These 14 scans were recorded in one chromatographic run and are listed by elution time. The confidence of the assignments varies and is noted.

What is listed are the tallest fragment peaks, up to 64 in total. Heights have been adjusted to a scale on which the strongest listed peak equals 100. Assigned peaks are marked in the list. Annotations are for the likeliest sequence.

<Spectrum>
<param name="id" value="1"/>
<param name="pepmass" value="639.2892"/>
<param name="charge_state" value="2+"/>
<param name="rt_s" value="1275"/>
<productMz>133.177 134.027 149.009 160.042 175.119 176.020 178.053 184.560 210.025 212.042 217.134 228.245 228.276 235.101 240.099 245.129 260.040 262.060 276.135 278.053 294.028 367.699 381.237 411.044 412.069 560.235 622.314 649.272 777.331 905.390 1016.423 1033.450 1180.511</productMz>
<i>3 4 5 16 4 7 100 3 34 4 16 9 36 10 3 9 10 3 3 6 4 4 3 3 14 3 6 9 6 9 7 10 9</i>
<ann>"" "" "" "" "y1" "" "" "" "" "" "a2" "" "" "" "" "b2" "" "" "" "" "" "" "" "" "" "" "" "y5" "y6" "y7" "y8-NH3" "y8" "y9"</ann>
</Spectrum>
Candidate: PFQQQGEQC[Carbamidomethyl]R
Confidence: confident
Precursor error: +1.5 ppm | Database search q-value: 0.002 | Protein: Astakine-like (LOC112453564, A0A6J1PKH0) | Residues: 56-65 | Observed mass: 1276.564 Da | Order not shown by the fragments: G6-C9

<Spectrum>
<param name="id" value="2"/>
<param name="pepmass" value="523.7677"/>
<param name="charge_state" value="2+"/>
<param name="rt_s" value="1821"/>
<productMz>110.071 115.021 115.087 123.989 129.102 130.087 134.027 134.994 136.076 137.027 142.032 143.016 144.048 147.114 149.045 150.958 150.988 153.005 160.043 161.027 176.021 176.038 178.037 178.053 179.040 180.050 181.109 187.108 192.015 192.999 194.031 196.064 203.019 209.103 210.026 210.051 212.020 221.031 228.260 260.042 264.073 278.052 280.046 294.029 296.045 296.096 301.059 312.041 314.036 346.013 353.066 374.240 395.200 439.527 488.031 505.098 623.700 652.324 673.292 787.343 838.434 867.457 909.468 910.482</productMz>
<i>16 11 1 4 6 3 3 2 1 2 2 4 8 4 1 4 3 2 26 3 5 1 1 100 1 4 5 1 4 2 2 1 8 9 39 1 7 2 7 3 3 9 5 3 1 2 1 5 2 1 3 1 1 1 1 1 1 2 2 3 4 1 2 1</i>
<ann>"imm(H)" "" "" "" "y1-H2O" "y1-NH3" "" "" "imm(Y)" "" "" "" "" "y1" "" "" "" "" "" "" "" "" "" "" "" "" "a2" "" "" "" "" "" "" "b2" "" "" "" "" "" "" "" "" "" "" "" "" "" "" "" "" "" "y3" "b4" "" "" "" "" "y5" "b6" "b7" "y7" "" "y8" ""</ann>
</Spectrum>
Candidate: HASVYDNLK
Confidence: likely
Observed mass: 1045.521 Da

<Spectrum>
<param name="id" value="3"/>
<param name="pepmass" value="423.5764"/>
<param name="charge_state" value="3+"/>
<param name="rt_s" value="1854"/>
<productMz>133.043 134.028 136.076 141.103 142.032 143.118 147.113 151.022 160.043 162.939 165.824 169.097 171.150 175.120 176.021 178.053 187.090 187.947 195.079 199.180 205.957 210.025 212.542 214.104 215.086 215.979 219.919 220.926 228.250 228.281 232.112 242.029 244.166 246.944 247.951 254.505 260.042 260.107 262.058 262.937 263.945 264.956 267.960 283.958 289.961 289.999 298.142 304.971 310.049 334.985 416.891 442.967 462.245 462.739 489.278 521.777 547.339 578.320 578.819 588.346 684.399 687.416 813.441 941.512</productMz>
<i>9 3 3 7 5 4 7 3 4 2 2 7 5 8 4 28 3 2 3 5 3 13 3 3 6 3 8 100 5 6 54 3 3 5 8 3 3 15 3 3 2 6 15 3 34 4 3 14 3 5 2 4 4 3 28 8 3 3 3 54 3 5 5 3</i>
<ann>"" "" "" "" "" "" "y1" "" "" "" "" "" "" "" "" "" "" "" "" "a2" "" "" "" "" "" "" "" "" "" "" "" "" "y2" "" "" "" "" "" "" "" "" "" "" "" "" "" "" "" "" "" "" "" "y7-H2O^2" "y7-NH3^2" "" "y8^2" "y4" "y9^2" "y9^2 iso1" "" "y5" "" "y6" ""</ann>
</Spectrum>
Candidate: ILTQEHFRPK
Confidence: probable
Precursor error: +2.9 ppm | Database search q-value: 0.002 | Protein: Aminopeptidase N (DBV15_03903, A0A4S2KPJ3) | Residues: 2914-2923 | Observed mass: 1267.707 Da | Order not shown by the fragments: T3-Q4, F7-R8

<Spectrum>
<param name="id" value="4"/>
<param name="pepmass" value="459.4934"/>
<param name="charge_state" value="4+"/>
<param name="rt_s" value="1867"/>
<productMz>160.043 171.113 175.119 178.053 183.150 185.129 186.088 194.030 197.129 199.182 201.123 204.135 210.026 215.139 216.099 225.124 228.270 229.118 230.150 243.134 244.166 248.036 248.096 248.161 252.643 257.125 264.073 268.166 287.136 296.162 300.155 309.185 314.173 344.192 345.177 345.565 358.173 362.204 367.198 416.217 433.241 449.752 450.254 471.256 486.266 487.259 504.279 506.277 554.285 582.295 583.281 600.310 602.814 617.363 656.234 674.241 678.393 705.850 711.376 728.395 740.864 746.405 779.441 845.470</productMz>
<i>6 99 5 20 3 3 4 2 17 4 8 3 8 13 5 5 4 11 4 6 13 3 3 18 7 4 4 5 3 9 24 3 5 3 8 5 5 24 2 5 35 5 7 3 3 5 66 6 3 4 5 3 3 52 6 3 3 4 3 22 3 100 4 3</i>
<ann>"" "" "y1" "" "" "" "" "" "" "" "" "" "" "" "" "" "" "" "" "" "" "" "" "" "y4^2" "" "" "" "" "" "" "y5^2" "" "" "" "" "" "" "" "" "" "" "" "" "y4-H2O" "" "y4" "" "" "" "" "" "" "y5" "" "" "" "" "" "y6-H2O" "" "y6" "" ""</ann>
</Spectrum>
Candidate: ETTEPHKHKEILESR picked at isotope +1
Confidence: probable
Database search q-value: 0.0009 | Observed mass: 1833.944 Da (M+1 peak) | Order not shown by the fragments: E1-K9, L12-S14

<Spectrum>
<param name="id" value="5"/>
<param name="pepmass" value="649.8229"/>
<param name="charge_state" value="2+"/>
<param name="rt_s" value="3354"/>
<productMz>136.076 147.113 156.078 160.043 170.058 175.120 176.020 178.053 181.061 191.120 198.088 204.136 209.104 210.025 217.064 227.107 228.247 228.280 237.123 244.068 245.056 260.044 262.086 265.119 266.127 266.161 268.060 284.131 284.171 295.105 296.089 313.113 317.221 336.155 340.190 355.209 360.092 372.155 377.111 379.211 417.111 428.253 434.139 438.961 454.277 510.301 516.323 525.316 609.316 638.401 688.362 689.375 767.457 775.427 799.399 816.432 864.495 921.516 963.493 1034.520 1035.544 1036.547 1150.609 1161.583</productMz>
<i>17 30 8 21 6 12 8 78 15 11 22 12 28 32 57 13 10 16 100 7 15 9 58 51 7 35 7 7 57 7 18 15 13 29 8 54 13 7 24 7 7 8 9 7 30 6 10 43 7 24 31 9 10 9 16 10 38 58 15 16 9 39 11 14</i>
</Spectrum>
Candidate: no reliable match
Observed mass: 1297.631 Da

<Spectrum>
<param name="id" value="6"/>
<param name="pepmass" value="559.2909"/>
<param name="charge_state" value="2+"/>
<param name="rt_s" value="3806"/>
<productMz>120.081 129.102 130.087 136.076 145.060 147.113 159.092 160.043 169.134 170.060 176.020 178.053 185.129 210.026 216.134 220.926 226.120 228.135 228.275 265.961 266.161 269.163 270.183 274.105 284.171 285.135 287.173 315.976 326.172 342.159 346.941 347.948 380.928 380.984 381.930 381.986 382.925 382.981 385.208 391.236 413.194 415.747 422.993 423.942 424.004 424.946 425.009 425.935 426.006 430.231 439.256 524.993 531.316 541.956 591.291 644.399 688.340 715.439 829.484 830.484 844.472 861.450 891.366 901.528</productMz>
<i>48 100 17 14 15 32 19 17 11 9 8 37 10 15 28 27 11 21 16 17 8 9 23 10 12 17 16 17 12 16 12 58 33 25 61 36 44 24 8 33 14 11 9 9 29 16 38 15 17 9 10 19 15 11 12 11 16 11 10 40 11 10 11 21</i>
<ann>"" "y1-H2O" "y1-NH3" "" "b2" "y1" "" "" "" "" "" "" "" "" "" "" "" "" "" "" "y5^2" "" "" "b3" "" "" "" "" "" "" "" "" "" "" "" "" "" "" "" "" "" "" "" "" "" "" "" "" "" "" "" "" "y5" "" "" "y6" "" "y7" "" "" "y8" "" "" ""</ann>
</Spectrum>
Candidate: SGEEALAEALK
Confidence: probable
Precursor error: +0.9 ppm | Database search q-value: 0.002 | Observed mass: 1116.567 Da | Order not shown by the fragments: S1-G2, A7-L10

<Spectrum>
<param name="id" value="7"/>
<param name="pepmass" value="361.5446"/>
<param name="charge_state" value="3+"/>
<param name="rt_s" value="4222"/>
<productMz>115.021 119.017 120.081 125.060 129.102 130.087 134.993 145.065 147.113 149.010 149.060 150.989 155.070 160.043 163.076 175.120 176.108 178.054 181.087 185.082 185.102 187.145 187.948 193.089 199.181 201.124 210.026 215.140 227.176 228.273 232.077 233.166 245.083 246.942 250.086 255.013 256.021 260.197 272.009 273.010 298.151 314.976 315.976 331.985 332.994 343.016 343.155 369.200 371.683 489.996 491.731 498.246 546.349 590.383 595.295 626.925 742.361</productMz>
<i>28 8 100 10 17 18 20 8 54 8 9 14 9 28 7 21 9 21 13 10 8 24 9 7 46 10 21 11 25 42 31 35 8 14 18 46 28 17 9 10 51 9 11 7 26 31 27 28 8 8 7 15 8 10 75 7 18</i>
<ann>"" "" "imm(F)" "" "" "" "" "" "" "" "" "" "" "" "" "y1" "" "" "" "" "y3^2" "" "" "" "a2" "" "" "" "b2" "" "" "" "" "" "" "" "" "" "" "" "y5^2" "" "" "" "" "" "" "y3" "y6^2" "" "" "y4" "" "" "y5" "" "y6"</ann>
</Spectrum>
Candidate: LLLFPEGHR picked at isotope +1
Confidence: confident
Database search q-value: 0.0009 | Observed mass: 1081.612 Da (M+1 peak) | Order not shown by the fragments: G7-H8

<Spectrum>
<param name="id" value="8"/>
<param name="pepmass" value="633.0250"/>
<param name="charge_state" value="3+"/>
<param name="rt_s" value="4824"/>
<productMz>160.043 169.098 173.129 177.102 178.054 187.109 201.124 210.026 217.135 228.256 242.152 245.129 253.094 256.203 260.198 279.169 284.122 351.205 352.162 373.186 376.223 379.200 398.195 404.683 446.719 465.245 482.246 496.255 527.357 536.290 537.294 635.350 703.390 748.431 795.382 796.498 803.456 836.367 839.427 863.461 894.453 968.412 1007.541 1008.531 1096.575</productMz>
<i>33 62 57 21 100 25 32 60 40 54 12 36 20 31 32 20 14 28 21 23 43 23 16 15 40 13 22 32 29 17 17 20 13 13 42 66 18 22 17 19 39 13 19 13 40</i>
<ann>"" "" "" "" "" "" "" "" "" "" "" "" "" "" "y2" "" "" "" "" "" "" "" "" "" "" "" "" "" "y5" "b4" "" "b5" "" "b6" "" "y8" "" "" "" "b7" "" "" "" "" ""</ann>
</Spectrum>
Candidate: LLDH[Carbamidomethyl]VIDTHPATPGILK
Confidence: unlikely
Other possibilities: [Carbamidomethyl]-LLDHVIDTHPATPGILK - unlikely
Observed mass: 1896.053 Da

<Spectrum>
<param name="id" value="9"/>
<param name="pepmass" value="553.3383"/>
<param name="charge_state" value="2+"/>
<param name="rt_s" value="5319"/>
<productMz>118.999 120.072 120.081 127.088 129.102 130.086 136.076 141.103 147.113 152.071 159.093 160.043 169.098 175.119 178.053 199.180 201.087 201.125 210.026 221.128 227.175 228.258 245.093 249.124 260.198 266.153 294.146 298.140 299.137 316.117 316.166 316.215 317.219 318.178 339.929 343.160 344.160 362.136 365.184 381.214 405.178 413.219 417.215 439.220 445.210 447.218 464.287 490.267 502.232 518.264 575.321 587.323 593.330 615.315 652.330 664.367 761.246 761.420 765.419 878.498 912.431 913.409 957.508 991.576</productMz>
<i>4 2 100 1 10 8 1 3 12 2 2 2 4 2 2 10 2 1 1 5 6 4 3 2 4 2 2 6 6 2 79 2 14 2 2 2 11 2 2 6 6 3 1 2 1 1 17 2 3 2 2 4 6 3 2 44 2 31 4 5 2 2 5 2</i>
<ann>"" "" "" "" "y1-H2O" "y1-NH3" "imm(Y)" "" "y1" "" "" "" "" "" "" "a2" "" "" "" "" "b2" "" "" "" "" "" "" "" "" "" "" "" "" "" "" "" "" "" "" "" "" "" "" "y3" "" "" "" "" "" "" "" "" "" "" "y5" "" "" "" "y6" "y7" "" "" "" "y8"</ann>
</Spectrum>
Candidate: ILLLNVEYK picked at isotope +1
Confidence: probable
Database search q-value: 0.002 | Observed mass: 1104.662 Da (M+1 peak) | Order not shown by the fragments: N5-V6, E7-Y8

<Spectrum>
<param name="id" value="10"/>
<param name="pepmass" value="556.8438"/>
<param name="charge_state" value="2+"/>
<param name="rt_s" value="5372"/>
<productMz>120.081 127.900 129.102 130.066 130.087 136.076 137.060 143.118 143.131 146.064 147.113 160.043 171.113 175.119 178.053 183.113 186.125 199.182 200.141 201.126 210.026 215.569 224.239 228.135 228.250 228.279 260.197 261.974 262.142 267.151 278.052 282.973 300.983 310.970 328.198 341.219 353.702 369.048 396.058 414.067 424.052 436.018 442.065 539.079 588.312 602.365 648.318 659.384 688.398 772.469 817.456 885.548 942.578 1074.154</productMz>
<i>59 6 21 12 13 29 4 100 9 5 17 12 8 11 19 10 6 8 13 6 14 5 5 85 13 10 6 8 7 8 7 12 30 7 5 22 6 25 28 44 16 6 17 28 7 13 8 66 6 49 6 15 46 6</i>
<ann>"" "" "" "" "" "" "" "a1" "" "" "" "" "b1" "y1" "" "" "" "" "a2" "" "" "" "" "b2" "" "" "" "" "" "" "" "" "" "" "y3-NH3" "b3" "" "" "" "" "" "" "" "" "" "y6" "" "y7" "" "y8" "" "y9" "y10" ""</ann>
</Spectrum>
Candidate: [Carbamidomethyl]-IGIIGSGLIGR
Confidence: probable
Precursor error: +1.5 ppm | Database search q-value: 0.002 | Observed mass: 1111.673 Da | Order not shown by the fragments: S6-G10

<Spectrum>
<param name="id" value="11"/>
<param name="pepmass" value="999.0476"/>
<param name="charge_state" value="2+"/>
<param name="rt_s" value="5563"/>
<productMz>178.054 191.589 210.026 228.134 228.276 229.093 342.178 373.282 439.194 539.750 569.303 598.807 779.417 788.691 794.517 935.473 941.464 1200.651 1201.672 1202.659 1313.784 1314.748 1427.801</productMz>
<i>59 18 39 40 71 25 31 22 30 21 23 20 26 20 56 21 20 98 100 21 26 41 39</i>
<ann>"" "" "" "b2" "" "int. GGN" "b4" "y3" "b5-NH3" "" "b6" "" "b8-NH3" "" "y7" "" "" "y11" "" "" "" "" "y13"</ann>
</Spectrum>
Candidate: VQGGNINIGGYEPNPIILK picked at isotope +1
Confidence: probable
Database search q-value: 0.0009 | Protein: Sarcosine dehydrogenase, mitochondrial (DBV15_04699, A0A4S2K8N2) | Residues: 300-318 | Observed mass: 1996.081 Da (M+1 peak) | Order not shown by the fragments: V1-Q2, N5-I6, N7-I8, G9-E12, P13-I16, I17-K19

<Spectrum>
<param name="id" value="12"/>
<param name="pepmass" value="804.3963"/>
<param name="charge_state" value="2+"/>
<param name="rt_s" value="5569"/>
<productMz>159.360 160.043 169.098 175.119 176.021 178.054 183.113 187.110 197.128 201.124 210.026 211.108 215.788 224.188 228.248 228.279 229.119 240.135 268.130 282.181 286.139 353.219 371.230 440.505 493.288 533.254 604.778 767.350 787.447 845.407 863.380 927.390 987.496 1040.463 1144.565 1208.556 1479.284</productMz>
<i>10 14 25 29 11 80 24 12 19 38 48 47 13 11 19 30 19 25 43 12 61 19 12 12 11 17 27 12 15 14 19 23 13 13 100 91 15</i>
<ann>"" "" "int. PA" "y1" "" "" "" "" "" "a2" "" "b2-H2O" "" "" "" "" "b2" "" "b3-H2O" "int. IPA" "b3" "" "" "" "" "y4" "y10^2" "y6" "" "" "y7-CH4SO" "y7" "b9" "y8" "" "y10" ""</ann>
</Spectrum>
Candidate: EVGIPALC[Carbamidomethyl]FSPM[Oxidation]NR picked at isotope +1
Confidence: confident
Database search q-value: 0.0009 | Observed mass: 1606.778 Da (M+1 peak) | Order not shown by the fragments: E1-V2, P5-A6, P11-N13

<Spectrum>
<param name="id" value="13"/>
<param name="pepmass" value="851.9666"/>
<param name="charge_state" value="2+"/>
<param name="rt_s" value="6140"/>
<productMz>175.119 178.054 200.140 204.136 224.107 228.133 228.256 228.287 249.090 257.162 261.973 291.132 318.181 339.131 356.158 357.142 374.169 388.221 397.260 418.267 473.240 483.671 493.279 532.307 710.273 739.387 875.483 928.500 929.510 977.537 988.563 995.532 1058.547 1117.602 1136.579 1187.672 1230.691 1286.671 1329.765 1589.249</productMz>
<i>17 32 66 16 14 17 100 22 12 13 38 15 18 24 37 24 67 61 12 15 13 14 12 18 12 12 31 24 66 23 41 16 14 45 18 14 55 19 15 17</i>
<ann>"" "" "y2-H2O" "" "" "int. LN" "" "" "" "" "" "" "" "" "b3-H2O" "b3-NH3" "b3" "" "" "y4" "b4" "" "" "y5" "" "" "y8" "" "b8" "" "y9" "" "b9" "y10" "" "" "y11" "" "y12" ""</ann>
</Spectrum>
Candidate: DSK[Carbamyl]VLELTELNSLAK
Confidence: likely
Other possibilities: [Carbamyl]-DSKVLELTELNSLAK - unlikely
Observed mass: 1701.919 Da

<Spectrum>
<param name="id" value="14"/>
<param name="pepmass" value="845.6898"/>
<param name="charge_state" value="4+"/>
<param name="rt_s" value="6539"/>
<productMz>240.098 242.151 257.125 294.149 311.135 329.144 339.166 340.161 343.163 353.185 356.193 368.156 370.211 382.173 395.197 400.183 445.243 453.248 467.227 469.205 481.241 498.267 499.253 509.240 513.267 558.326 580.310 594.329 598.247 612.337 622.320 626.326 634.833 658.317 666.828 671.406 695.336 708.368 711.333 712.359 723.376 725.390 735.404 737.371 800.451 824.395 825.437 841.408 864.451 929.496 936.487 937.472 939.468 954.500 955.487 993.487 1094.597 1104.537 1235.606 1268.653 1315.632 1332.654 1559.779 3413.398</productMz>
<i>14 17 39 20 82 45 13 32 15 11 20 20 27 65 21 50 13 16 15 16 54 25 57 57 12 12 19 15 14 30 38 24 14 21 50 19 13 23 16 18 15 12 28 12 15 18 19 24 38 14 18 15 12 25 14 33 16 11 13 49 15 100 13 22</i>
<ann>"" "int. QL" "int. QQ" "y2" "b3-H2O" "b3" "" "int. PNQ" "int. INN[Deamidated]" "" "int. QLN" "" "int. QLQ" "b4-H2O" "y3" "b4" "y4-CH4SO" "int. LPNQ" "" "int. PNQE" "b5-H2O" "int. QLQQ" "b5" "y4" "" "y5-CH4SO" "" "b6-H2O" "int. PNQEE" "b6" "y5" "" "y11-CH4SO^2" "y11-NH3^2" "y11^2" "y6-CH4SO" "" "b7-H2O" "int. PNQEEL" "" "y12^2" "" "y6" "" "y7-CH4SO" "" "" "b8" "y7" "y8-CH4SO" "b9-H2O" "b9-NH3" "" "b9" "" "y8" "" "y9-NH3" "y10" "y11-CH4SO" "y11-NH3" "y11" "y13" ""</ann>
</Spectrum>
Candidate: EAQAVINN[Deamidated]LGAQLQQQLNLPNQEELINTM[Oxidation]K
Confidence: likely
Other possibilities: EAQAVIN[Deamidated]NLGAQLQQQLNLPNQEELINTM[Oxidation]K - unlikely
Observed mass: 3378.730 Da

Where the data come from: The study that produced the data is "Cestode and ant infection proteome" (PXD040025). The specimen is from Temnothorax nylanderi. The study asks how the cestode Anomotaenia brevis changes its ant intermediate host Temnothorax nylanderi, which lives longer and changes behaviour and colour when infected. Haemolymph proteomes of infected ants and uninfected ants were compared to find parasite-secreted proteins and shifts in host proteins. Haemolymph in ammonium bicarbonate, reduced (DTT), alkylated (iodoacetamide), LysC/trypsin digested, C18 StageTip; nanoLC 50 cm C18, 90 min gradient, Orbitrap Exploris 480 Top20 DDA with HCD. Digestion: trypsin. How were the ions fragmented? By HCD.